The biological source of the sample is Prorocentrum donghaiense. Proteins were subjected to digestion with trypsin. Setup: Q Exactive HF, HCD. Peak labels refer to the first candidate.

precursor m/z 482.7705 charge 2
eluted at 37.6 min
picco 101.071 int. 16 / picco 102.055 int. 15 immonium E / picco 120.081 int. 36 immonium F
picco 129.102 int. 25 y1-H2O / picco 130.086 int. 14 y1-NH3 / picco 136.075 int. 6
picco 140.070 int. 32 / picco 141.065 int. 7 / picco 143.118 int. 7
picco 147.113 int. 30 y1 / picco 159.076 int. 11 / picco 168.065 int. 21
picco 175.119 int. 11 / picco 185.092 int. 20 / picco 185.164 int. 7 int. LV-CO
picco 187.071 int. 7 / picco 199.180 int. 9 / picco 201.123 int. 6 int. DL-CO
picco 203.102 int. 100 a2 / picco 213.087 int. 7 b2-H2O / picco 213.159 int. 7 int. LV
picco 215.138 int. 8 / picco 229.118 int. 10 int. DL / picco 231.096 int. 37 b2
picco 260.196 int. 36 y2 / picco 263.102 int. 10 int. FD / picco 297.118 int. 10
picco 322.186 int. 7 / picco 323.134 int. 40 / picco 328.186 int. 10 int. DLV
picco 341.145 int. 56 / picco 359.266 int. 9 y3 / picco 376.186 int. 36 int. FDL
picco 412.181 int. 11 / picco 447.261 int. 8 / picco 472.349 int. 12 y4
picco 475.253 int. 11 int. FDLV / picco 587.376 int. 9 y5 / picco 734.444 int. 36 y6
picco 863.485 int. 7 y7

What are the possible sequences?
TEFDLVLK
Certainty: firm, 99%